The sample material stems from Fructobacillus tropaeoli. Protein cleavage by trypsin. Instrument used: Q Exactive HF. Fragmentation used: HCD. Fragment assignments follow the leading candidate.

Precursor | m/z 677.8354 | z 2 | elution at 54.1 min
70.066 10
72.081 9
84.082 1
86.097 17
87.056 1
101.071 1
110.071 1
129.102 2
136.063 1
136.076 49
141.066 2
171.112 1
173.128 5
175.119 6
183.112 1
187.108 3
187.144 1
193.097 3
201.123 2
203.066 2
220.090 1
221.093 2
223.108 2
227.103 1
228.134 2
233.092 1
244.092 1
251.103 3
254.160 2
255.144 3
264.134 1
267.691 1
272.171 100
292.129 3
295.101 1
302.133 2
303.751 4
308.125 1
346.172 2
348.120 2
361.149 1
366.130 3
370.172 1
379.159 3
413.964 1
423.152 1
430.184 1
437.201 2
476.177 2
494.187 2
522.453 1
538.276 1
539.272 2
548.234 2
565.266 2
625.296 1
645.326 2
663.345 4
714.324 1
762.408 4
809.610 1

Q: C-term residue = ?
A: Arginine, symbol R.

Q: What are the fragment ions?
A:
  175.119 y1 +R
  272.171 y2 +P
  663.345 y5 +YLD
  762.408 y6 +V
  292.129 b3 +AGY
  379.159 b4 +S
  494.187 b5 +D
  254.160 y2-H2O
  255.144 y2-NH3
  370.172 y3-NH3
  645.326 y5-H2O
  361.149 b4-H2O
  476.177 b5-H2O
  101.071 a2
  264.134 a3
  193.097 internal GY-CO
  203.066 internal SD
  221.093 internal GY
  223.108 internal YS-CO
  233.092 internal YS-H2O
  251.103 internal YS
  302.133 internal SDV
  308.125 internal GYS
  348.120 internal YSD-H2O
  366.130 internal YSD
  423.152 internal GYSD
  70.066 imm. P
  72.081 imm. V
  86.097 imm. L/I
  136.076 imm. Y

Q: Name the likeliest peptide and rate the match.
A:
* AGYSDVVYLDPR: confident, 99%

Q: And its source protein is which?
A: Branched-chain-amino-acid aminotransferase (R53137_KAKDMLNK_00541, A0ABM9MRL8), residues 205 to 216; number of other genes with the same peptide: 1.